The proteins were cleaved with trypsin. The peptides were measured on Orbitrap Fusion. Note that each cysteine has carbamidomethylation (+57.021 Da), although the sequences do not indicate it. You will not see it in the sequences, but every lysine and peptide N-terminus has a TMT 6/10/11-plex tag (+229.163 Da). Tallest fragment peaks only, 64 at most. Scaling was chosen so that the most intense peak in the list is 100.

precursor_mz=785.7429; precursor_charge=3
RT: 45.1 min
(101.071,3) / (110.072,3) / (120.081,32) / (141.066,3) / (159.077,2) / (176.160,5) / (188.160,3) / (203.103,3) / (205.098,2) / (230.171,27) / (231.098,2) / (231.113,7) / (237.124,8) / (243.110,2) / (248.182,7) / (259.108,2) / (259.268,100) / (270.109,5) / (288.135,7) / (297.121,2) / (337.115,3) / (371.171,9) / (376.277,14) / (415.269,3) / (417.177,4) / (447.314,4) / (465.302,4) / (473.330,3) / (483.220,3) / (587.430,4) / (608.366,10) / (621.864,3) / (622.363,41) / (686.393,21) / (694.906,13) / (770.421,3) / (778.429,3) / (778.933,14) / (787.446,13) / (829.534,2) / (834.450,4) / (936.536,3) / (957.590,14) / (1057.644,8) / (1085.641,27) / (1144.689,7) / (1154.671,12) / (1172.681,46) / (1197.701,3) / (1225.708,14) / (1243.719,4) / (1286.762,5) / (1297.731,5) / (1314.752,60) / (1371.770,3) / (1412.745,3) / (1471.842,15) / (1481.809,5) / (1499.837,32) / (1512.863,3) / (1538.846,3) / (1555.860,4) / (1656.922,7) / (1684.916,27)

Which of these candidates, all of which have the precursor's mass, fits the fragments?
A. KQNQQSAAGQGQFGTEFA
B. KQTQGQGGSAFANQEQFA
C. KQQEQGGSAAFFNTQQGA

A, namely KQNQQSAAGQGQFGTEFA. Looking at matched b and y ions, we get 15 for A, 4 for B and 1 for C.

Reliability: very strong
Marked peaks: b(8) 1314.752; b(6) 1172.681; b(7)++ 622.363; immonium F 120.081; b(10) 1499.837; b(5) 1085.641; whole tag 230.171; b(12) 1684.916; b(9)++ 686.393; a(10) 1471.842; b(11)++ 778.933; b(7)-H2O 1225.708; b(4) 957.590; b(6)-H2O 1154.671; int(QNQ) 371.171; y(2) 237.124; a(6) 1144.689; a(12) 1656.922; a(8) 1286.762; b(8)-NH3 1297.731; b(1) 587.430; b(12)-NH3++ 834.450; b(7) 1243.719; immonium Q 101.071; b(11)-NH3++ 770.421; b(9) 1371.770; b(3)++ 415.269; int(SA-H2O) 141.066; int(TE-CO) 203.103; b(11)-H2O 1538.846; int(FG) 205.098; int(SA) 159.077; int(QN) 243.110; int(TE) 231.098; b(3) 829.534